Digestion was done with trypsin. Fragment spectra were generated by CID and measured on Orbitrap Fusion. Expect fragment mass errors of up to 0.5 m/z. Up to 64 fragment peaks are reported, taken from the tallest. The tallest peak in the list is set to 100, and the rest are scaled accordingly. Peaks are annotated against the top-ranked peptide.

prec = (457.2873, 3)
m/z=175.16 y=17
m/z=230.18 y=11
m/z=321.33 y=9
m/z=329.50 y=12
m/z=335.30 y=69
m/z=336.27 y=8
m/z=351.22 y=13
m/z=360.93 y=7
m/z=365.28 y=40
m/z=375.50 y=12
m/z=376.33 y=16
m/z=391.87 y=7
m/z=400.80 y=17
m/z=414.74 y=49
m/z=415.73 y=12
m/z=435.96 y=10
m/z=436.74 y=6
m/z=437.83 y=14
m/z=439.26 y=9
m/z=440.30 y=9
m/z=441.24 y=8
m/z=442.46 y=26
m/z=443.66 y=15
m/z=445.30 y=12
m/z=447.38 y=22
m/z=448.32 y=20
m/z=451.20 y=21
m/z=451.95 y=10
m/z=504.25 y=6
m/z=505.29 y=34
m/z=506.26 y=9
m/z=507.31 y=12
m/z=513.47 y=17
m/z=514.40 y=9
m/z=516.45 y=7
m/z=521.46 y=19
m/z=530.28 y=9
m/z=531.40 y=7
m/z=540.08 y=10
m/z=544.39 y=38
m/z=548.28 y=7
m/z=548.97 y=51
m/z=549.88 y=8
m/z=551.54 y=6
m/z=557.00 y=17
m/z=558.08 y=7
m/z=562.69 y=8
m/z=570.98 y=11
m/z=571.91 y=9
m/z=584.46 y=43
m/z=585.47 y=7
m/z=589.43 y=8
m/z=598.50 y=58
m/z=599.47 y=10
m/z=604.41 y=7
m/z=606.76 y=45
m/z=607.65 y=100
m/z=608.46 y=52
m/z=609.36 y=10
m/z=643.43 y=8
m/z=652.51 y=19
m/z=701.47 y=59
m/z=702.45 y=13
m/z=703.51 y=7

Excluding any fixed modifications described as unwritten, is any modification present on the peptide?
The answer is yes: a TMT 6/10/11-plex tag on the N-terminus.

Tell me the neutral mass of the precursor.
1368.840 Da, i.e. (m/z − 1.00728) × 3.

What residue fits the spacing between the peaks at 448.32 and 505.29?
Peak-to-peak difference 56.97; matches glycine (G), residue mass 57.02.

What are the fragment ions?
175.16 (y1), 448.32 (y4), 505.29 (y5), 604.41 (y6), 701.47 (y7), 351.22 (y7^2+), 521.46 (y10^2+), 442.46 (b2), 513.47 (b3), 335.30 (b4^2+), 548.97 (b9^2+), 598.50 (b10^2+), 652.51 (b4-NH3), 540.08 (b9-H2O^2+), 506.26 (y5 isotope), 702.45 (y7 isotope)

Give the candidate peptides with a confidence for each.
[+229.1629]-VIARPVGSSVR
Confidence: confident, 99%
Other candidates: none found

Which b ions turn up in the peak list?
b2, b3, b4, b9 and b10.

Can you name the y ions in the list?
y1, y4, y5, y6, y7 and y10.

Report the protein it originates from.
Fibroblast growth factor receptor-like 1 (FGFRL1, Q8N441), residues 159 to 169.

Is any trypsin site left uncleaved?
No site was missed.